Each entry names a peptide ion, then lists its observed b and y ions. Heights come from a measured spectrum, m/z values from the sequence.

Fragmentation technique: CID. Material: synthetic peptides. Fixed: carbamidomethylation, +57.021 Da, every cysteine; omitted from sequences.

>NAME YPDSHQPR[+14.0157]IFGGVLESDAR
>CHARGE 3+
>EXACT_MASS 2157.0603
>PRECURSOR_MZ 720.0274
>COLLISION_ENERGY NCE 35
246.156 : 300 (y2), 261.123 : 10 (b2), 345.674 : 10 (y6++), 361.183 : 10 (y3), 376.150 : 50 (b3),
448.215 : 40 (y4), 463.182 : 20 (b4), 498.238 : 20 (b8++), 525.764 : 10 (y10++), 554.780 : 20 (b9++),
577.258 : 40 (y5), 582.306 : 30 (y11++), 600.241 : 60 (b5), 628.315 : 50 (b10++), 656.825 : 30 (b11++),
667.365 : 80 (y12++), 685.336 : 40 (b12++), 690.342 : 80 (y6), 728.300 : 70 (b6), 734.870 : 60 (b13++),
779.920 : 210 (y14++), 789.410 : 20 (y7), 791.412 : 60 (b14++), 825.353 : 10 (b7), 846.432 : 20 (y8),
848.450 : 180 (y15++), 855.934 : 100 (b15++), 891.966 : 150 (y16++), 899.450 : 20 (b16++), 903.453 : 50 (y9),
949.479 : 390 (y17++), 956.963 : 999 (b17++), 992.482 : 20 (b18++), 998.006 : 70 (y18++), 1050.521 : 20 (y10),
1163.605 : 20 (y11)

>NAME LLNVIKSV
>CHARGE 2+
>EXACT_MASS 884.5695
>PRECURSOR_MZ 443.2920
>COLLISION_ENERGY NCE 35
205.118 : 170 (y2), 227.175 : 340 (b2), 330.208 : 40 (y6++), 333.213 : 130 (y3), 341.218 : 180 (b3),
384.753 : 30 (b7++), 386.750 : 30 (y7++), 545.366 : 150 (y5), 553.371 : 180 (b5), 659.409 : 999 (y6),
681.466 : 130 (b6), 768.498 : 80 (b7), 772.493 : 40 (y7)

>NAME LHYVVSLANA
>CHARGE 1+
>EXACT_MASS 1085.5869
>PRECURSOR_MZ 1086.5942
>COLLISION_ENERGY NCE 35
414.214 : 50 (b3), 513.282 : 60 (b4), 574.320 : 10 (y6), 612.350 : 220 (b5), 673.388 : 20 (y7),
699.382 : 110 (b6), 812.466 : 450 (b7), 836.451 : 50 (y8), 883.504 : 999 (b8), 997.547 : 519 (b9)